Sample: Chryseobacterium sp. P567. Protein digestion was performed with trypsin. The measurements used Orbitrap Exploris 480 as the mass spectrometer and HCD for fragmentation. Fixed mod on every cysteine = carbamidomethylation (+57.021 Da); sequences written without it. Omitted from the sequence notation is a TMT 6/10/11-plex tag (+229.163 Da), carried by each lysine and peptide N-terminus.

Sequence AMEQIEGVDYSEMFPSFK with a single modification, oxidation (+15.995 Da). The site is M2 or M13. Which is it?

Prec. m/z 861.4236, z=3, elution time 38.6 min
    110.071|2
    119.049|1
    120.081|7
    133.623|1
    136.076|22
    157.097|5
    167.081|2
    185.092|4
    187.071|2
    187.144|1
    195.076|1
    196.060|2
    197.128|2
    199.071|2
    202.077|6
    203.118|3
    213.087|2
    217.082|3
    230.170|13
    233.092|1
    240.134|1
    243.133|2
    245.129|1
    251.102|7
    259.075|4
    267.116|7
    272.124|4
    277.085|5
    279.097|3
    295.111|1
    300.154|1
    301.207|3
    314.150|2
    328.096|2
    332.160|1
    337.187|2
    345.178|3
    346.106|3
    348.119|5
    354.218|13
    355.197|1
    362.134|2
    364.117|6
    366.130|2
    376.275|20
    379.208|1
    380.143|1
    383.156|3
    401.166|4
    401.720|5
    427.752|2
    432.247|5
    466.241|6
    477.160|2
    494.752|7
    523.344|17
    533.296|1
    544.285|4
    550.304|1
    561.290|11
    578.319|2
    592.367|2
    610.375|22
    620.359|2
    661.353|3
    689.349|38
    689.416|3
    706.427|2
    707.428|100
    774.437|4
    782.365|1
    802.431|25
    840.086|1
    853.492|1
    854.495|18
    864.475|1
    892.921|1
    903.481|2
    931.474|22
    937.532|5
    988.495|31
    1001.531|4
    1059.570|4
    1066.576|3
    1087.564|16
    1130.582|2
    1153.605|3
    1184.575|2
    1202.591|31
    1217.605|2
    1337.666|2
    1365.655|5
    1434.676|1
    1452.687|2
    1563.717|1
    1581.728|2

The residue carrying it is M13: AMEQIEGVDYSEM[Oxidation]FPSFK. ion(s): b4 at 689.349, b7 at 988.495 and b9 at 1202.591 | fits: M13 | does not fit: M2.

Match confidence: 0.99
Labelled peaks:
* 376.28 = y1 +K
* 523.34 = y2 +F
* 610.38 = y3 +S
* 707.43 = y4 +P
* 354.22 = y4^2
* 854.50 = y5 +F
* 427.75 = y5^2
* 1001.53 = y6 +M[Oxidation]
* 1130.58 = y7 +E
* 1217.61 = y8 +S
* 301.21 = b1 +A
* 432.25 = b2 +M
* 561.29 = b3 +E
* 689.35 = b4 +Q
* 802.43 = b5 +I
* 931.47 = b6 +E
* 988.50 = b7 +G
* 1087.56 = b8 +V
* 1202.59 = b9 +D
* 1365.66 = b10 +Y
* 1452.69 = b11 +S
* 1581.73 = b12 +E
* 592.37 = y3-H2O
* 689.42 = y4-H2O
* 937.53 = y6-CH4SO
* 1066.58 = y7-CH4SO
* 1153.61 = y8-CH4SO
* 1184.58 = b9-H2O
* 1434.68 = b11-H2O
* 1563.72 = b12-H2O
* 533.30 = a3
* 661.35 = a4
* 774.44 = a5
* 903.48 = a6
* 1059.57 = a8
* 1337.67 = a10
* 840.09 = prec-CH4SO^3
* 157.10 = GV internal
* 167.08 = PS-H2O internal
* 185.09 = PS internal
* 187.07 = EG internal
* 199.07 = SE-H2O internal
* 217.08 = SE internal
* 233.09 = YS-H2O internal
* 243.13 = IE internal
* 245.13 = FP internal
* 251.10 = YS internal
* 259.08 = EM[Oxidation]-H2O internal
* 267.12 = M[Oxidation]F-CO internal
* 272.12 = GVD internal
* 277.09 = EM[Oxidation] internal
* 279.10 = DY internal
* 295.11 = M[Oxidation]F internal
* 300.15 = IEG internal
* 314.15 = FPS-H2O internal
* 332.16 = FPS internal
* 346.11 = SEM[Oxidation]-H2O internal
* 348.12 = DYS-H2O internal
* 362.13 = YSE-H2O internal
* 364.12 = SEM[Oxidation] internal
* 366.13 = DYS internal
* 380.14 = YSE internal
* 401.17 = EGVD internal
* 120.08 = Imm-F
* 136.08 = Imm-Y
* 230.17 = intact tag